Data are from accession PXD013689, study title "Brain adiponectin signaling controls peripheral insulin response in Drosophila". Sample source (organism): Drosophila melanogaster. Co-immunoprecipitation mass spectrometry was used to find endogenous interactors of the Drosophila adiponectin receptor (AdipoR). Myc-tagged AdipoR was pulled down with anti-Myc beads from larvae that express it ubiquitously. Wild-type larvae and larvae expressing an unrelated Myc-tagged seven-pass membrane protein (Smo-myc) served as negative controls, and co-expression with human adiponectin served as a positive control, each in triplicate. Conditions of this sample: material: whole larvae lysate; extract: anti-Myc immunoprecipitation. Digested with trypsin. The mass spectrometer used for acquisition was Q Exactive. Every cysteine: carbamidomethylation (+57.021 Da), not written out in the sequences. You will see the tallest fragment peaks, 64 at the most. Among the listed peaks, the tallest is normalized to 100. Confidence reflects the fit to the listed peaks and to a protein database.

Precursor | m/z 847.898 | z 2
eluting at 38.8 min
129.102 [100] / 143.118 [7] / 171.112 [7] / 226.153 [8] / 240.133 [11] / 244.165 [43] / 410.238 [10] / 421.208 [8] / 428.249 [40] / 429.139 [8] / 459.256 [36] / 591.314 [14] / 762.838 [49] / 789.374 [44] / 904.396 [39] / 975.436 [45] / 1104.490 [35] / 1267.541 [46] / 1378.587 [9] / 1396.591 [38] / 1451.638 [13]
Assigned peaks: 244.165 y2; 459.256 y5; 789.374 y9; 904.396 y10; 975.436 y11; 1104.490 y12; 1267.541 y13; 1396.591 y14; 762.838 y15^2; 171.112 b2; 428.249 b4; 591.314 b5; 1451.638 b15; 129.102 y1-H2O; 226.153 y2-H2O; 1378.587 y14-H2O; 410.238 b4-H2O; 143.118 a2; 421.208 internal-KEY
Possible peptides:
1) AVKEYEAN[+0.9840]GGTDSGAPK (0.99)
Elemental formula: C71H111N19O29
Calculated mass: 1693.7795 Da
Share of listed intensity explained: 97%
Bond coverage: 9 of 16
Organism: Drosophila melanogaster
Order not fixed by the main ion series: A1-V2, G9-D12, S13-A15, P16-K17